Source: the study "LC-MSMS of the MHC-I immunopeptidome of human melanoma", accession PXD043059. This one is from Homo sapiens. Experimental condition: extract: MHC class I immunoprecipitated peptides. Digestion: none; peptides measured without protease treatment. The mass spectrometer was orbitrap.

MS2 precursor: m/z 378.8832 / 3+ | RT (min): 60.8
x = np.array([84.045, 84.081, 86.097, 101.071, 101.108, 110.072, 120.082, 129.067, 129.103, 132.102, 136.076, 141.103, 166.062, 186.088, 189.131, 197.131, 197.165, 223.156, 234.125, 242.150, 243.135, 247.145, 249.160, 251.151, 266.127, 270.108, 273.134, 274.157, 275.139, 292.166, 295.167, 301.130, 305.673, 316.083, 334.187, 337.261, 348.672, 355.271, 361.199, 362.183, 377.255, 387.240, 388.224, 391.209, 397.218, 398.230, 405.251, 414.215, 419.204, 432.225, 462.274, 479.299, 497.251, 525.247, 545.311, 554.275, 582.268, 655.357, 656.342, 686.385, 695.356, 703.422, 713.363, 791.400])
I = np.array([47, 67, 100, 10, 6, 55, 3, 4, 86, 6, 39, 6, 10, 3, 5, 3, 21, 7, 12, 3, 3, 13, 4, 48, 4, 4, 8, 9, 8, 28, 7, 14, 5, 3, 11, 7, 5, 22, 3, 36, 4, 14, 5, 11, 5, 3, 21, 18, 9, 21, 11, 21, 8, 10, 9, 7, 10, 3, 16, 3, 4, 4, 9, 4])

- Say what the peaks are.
  - 84.045: imm Q-NH3
- 84.081: imm K-NH3
- 86.097: imm L/I
- 101.071: imm Q
- 101.108: a1
- 110.072: imm H
- 132.102: y1
- 136.076: imm Y
- 274.157: b2-H2O
- 275.139: b2-NH3
- 292.166: b2
- 295.167: y2
- 377.255: a3
- 387.240: b3-H2O
- 388.224: b3-NH3
- 405.251: b3
- 414.215: y3-H2O
- 432.225: y3
- 462.274: b4
- 545.311: y4
- 656.342: y5-NH3
- 686.385: b6-NH3
- 703.422: b6
- 713.363: y6-NH3

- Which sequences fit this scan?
  KYLGQLHYL [0.99]

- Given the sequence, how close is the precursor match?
  Calculation gives m/z 378.8817, hence an error of +3.9 ppm.